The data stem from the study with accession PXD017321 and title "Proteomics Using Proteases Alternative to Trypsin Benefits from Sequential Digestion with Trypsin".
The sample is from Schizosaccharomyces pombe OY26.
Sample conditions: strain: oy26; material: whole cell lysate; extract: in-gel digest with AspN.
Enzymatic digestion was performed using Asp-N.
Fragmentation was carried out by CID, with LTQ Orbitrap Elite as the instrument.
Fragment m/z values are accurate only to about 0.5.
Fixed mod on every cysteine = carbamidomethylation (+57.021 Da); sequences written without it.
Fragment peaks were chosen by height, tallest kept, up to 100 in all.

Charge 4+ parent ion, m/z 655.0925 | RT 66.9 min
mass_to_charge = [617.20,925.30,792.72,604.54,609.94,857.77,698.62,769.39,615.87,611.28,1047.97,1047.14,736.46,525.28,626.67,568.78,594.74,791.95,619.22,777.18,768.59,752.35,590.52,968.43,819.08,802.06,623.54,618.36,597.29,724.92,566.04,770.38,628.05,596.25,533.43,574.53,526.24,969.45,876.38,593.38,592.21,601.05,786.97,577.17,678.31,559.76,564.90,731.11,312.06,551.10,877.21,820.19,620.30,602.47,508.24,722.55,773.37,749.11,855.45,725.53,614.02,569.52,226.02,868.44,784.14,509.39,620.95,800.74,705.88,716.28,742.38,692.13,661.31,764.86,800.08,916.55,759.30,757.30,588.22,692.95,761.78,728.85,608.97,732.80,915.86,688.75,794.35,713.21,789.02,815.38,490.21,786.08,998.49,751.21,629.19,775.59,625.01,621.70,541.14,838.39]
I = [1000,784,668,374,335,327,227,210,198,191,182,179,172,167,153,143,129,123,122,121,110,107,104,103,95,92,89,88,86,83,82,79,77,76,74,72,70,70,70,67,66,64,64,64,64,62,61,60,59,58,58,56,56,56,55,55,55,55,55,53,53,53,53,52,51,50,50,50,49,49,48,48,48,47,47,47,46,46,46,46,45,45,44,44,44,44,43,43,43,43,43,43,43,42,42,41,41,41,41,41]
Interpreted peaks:
568.78 y11²⁺
604.54 y12²⁺ +A
724.92 y14²⁺ +QL
768.59 y15²⁺ +S
819.08 y16²⁺ +T
925.30 y18²⁺ +PD
617.20 y18³⁺
1047.14 y20²⁺ +PF
698.62 y20³⁺
525.28 b5
769.39 b7 +PF
777.18 b15²⁺
752.35 b7-NH3
968.43 b19-H2O²⁺
526.24 b5 isotope
770.38 b7 isotope
Putative peptide: DKPALPFPDTSQLAAASRSHSKHGV (secure)
Mods: none
Molecular formula: C114H181N35O36
Calculated monoisotopic mass: 2616.3408 Da
Matched intensity: 37%
Cleavages seen: 8 of 24
Source protein: L-2-aminoadipate reductase (lys1, P40976)
Residues: 854-878
Organism: Schizosaccharomyces pombe
Measured neutral mass: 2616.341 Da
Order not shown by the fragments: D1-L5, P6-F7, P8-D9, Q12-L13, A16-V25